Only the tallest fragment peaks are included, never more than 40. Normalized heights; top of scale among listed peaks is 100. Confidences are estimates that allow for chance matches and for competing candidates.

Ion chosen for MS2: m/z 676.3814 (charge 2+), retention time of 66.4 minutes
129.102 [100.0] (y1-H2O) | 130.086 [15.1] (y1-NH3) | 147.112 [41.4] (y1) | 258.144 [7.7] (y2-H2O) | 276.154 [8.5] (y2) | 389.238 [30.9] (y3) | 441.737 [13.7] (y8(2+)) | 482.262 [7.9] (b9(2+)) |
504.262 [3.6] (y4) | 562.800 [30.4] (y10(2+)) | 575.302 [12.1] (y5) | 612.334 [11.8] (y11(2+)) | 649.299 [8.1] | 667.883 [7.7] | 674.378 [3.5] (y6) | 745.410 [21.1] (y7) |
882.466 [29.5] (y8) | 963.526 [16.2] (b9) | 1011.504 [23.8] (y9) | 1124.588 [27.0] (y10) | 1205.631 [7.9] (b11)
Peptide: KVIEHAVADLEK
Probability: 0.99
Formula: C60H102N16O19 | Precursor error: -1.8 ppm | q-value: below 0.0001 | Order not fixed by the main ion series: none

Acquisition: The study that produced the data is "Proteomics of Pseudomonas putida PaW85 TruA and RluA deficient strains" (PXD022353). organism=Pseudomonas putida KT2440. Cleaved with trypsin. Analysis was carried out on LTQ Orbitrap XL.